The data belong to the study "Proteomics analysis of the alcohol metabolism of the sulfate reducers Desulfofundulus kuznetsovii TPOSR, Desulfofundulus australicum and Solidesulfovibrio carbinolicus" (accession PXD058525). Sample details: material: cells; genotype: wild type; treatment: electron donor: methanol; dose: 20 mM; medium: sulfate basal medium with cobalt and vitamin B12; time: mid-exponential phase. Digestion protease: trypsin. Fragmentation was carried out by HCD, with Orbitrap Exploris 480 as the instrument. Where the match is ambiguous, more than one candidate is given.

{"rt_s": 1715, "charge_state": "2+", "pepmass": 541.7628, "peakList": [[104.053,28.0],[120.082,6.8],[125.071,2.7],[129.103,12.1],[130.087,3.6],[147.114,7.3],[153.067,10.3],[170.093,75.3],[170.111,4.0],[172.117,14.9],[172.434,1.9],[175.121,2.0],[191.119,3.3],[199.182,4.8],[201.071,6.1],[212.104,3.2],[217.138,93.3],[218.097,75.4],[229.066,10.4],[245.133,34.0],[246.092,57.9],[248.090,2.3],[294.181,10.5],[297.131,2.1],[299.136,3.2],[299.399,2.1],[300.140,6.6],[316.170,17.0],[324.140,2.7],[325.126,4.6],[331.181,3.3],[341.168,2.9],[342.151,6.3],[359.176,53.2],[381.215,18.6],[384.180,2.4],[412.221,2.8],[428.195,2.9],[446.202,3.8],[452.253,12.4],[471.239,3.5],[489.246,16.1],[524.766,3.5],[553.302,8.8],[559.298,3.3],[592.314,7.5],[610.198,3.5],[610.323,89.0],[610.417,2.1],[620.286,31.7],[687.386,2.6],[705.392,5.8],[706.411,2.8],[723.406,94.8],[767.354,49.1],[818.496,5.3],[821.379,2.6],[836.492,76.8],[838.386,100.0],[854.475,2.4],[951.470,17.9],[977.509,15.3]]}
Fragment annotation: 175.121 (y1), 489.246 (y4), 620.286 (y5), 767.354 (y6), 384.180 (y6^2), 838.386 (y7), 951.470 (y8), 245.133 (b2), 316.170 (b3), 471.239 (y4-H2O), 217.138 (a2), 104.053 (immonium M), 120.082 (immonium F)
Possible sequences: {"MLAFMEQGR": "99%"}
Molecular formula: C46H75N13O13S2; Precursor error: +5.7 ppm; Intensity explained: 35%; Bond coverage: 6 of 8; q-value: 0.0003; From protein: dTDP-4-dehydrorhamnose reductase (C3Y92_20460, A0A4P6HRZ5); Precursor neutral mass: 1081.511 Da; Order not fixed by the main ion series: E6-G8
Another precursor seems to contribute: NMLLGTASFK/2 at m/z 541.29, with 147.114 (y1), 246.092 (b2), 294.181 (y2), 359.176 (b3), 381.215 (y3), 452.253 (y4), 553.302 (y5), 610.323 (y6), 723.406 (y7), 836.492 (y8)